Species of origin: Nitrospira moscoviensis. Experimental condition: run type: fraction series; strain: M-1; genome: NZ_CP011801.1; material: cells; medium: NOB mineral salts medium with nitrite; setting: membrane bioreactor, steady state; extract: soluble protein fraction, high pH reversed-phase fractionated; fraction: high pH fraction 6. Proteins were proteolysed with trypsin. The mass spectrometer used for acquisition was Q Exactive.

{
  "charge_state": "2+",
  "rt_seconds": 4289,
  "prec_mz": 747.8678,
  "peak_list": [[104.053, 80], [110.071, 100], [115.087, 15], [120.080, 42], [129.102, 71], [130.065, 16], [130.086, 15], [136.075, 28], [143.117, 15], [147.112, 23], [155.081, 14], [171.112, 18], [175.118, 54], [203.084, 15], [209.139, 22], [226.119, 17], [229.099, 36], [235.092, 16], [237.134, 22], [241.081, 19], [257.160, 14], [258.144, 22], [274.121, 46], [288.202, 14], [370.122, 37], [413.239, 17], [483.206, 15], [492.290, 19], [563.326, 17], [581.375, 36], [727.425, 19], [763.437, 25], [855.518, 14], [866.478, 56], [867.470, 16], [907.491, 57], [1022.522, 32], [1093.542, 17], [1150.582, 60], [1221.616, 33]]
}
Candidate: AAMAGADGSSLAGFLR
Conf.: 99%
Close rivals: n/a
Mods: none
Calculated mass: 1493.7297 Da
From protein: Formimidoyltransferase-cyclodeaminase (NITMOv2_4516, A0A0K2GIX2)
Location: 299-314
Order not shown by the fragments: A1-M3, G5-A6, G8-S9, S10-L11, G13-F14
Ions assigned: {"104.053": "imm(M)", "1150.582": "y12", "907.491": "y9", "175.118": "y1", "274.121": "b3", "120.080": "imm(F)", "1221.616": "y13", "1022.522": "y10", "763.437": "y7", "492.290": "y4", "563.326": "y5", "115.087": "a2", "203.084": "internal-AM", "288.202": "y2"}